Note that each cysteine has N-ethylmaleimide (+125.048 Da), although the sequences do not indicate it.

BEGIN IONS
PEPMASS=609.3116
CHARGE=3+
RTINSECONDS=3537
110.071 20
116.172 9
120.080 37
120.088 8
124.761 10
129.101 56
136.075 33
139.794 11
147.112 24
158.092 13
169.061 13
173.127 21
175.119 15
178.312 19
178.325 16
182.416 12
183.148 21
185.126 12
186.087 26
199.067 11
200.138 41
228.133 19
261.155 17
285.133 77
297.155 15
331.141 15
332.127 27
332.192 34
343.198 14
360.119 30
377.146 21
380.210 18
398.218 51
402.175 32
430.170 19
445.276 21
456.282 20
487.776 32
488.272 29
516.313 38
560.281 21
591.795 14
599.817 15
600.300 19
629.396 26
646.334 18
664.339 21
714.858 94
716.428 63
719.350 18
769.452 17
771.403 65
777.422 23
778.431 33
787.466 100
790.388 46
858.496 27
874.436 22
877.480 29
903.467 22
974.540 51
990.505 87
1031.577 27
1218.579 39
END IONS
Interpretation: FHLPISAGEDIAQHYK, high
Modified residues: none
Calculated monoisotopic mass: 1824.9159 Da
Mass error: -1.6 ppm
Matched intensity: 30%
Bonds covered: 7 of 15
Observed mass: 1824.913 Da
Residues whose order the peaks leave open: F1-H2, P4-I5, S6-E9, A12-Y15
What each peak is: y1 147.11 | y5 646.33 | y6 2+ 380.21 | y7 874.44 | y11 1218.58 | y13 2+ 714.86 | y14 2+ 771.40 | b2 285.13 | b3 398.22 | y1-H2O 129.10 | H immonium 110.07 | F immonium 120.08 | Y immonium 136.08

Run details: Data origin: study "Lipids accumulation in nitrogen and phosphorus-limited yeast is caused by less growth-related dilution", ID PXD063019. The study covers Yarrowia lipolytica and Rhodotorula toruloides. Sample details: strain: IFO0880; material: cells; method: label-free data-dependent acquisition, Orbitrap Fusion Lumos. The digestion used trypsin. Fragmentation: HCD.